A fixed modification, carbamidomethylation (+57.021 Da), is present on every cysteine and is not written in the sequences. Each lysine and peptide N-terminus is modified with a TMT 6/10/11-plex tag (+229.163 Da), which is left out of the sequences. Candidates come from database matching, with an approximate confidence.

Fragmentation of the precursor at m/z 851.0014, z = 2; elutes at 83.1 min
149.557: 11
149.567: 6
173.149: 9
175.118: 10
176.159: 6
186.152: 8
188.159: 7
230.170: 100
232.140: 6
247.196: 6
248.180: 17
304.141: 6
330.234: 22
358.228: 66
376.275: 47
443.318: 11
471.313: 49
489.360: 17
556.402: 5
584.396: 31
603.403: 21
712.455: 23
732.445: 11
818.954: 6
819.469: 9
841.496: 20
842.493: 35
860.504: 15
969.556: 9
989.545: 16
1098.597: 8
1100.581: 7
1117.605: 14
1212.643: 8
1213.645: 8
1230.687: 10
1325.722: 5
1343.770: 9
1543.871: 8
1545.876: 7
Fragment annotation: y1 +K (376.275), y2 +L (489.360), y3 +N (603.403), y4 +E (732.445), y5 +Q (860.504), y6 +E (989.545), y7 +Q (1117.605), y8 +L (1230.687), y9 +L (1343.770), b1 +Q (358.228), b2 +L (471.313), b3 +L (584.396), b4 +Q (712.455), b5 +E (841.496), b6 +Q (969.556), b7 +E (1098.597), b8 +N (1212.643), b9 +L (1325.722), y7-NH3 (1100.581), a1 (330.234), a2 (443.318), a3 (556.402), prec-NH3²⁺ (842.493), tag ion (230.170), b8 M+1 (1213.645)
Top candidate: QLLQEQENLK, probability 0.99
Chemical formula: C69[13C]8H131N17[15N]2O23
Calculated mass: 1699.9874 Da
Precursor error: +0.5 ppm
Cleavages seen: 9 of 9
Residues the ladder does not order: none

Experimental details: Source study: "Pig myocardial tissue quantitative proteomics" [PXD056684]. Sample species: Sus scrofa domesticus. Experimental condition: strain: Large White; material: myocardial tissue. The proteins underwent trypsin digestion. MS/MS on Orbitrap Fusion, fragmentation by HCD.